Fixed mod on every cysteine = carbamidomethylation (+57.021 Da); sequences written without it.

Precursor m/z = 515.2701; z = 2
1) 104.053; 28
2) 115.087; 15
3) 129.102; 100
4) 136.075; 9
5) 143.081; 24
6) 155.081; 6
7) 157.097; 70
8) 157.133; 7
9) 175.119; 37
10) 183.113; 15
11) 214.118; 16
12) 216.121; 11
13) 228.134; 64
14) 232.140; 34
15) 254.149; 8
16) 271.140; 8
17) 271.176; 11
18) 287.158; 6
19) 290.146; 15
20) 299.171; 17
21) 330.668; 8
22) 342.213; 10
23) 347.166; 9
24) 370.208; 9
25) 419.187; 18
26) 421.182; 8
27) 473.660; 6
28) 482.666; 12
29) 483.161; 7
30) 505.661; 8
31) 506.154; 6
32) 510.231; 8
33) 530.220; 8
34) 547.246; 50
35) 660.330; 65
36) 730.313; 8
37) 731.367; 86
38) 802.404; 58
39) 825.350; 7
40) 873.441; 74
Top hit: GVAAALQEDR
Probability: 99%
Modifications: none
Molecular formula: C42H72N14O16
Precursor error: +0.6 ppm
Cleavages seen: 8 of 9
From protein: 3-hydroxyisobutyryl-CoA hydrolase (AXG93_1587s1180, A0A176WP46)
Residues: 80-89
Taxon: Marchantia polymorpha
Measured neutral mass: 1028.526 Da
Fragment matches:
129.102: a2
731.367: y6
873.441: y8
157.097: b2
660.330: y5
228.134: b3
802.404: y7
547.246: y4
175.119: y1
143.081: int AA
419.187: y3
299.171: b4
214.118: int AAA
290.146: y2
115.087: int AA-28
271.176: a4
342.213: a5
370.208: b5
330.668: y5^2
530.220: y4-17

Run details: The analysed material came from Marchantia polymorpha. Conditions of this sample: run type: fraction series; material: thallus with rhizoids; pooled conditions: Tak-1, Tak-2, Mpfer-1, Mpmri-1; extract: strong cation exchange fractionation; fraction: SCX fraction 7. Protein cleavage by trypsin. Setup: Q Exactive Plus, HCD.